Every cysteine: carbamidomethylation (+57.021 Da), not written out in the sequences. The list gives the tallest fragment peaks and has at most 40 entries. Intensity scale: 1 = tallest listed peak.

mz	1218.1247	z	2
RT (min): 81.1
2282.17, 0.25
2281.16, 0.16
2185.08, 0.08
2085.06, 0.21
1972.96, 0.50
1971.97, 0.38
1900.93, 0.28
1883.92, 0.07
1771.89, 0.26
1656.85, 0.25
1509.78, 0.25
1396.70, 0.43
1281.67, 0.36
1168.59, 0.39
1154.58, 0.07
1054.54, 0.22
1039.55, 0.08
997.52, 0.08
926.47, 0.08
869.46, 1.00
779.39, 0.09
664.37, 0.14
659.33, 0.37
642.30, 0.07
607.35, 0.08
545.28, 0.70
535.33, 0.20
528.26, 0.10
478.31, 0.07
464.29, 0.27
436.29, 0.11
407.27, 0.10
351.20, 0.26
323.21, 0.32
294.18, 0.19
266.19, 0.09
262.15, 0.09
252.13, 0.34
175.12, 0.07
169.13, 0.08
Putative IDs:
1. GPPVLAEDFLDINGQPINPWSR - 99%
PTMs: none; Molecular formula: C111H167N29O33; Monoisotopic mass: 2434.2281 Da; Mass error: +2.8 ppm; Share of listed intensity explained: 97%; Backbone bonds with an ion: 18 of 21; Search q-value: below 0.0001; Neutral mass: 2434.235 Da; Order taken from the database: G1-P2, P16-I17, P19-W20
Peak labels:
175.12,y1+
252.13,b3+
262.15,y2+
294.18,int. PPV
323.21,a4+
351.20,b4+
407.27,int. PPVL
436.29,a5+
464.29,b5+
478.31,int. PPVLA
528.26,y4-NH3+
535.33,b6+
545.28,y4+
607.35,int. PPVLAE
642.30,y5-NH3+
659.33,y5+
664.37,b7+
779.39,b8+
869.46,y7+
926.47,b9+
997.52,y8+
1039.55,b10+
1054.54,y9+
1154.58,b11+
1168.59,y10+
1281.67,y11+
1396.70,y12+
1509.78,y13+
1656.85,y14+
1771.89,y15+
1900.93,y16+
1971.97,y17+
1972.96,y17+ iso1
2085.06,y18+
2281.16,y20+
2282.17,y20+ iso1

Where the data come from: The proteins underwent trypsin digestion. Note that fragmentation was by HCD.